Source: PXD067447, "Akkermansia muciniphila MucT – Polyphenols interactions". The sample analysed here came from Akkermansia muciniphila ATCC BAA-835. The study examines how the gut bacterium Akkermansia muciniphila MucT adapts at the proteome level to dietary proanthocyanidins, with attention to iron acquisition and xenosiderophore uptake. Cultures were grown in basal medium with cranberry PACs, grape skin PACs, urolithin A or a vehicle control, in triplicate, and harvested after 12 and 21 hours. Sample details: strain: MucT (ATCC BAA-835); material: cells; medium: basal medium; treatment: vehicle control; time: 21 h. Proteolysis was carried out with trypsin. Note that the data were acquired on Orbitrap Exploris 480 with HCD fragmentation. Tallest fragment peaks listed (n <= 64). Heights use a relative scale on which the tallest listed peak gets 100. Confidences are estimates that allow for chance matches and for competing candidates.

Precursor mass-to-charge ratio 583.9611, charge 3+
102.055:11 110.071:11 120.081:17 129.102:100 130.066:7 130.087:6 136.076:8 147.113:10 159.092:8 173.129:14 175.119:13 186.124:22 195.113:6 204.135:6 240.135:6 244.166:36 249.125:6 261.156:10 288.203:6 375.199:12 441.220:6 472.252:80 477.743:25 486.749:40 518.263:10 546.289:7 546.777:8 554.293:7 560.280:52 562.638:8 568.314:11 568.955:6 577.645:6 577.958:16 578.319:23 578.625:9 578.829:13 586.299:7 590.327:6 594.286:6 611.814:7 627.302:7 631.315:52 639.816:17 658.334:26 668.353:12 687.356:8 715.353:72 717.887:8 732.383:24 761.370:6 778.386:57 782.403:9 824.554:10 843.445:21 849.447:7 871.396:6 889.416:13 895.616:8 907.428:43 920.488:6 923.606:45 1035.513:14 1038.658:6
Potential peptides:
1) RISDWGKEFAGQNGGK (confidence 99%)
Calculated mass: 1748.8594 Da
Precursor error: +1.2 ppm
Share of listed intensity explained: 65%
Bonds covered: 11 of 15
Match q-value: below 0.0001
Interpreted peaks: E immonium (102.055), F immonium (120.081), y1-H2O (129.102), y1-NH3 (130.087), y1 (147.113), W immonium (159.092), y2-H2O (186.124), y2 (204.135), y3 (261.156), y4 (375.199), b4 (472.252), b8-H2O(2+) (477.743), b8(2+) (486.749), y10(2+) (518.263), y11(2+) (546.777), y6 (560.280), prec-H2O(3+) (577.958), y7 (631.315), y12(2+) (639.816), b5 (658.334), a6 (687.356), b6 (715.353), y8 (778.386), b7 (843.445), y9-H2O (889.416), y9 (907.428)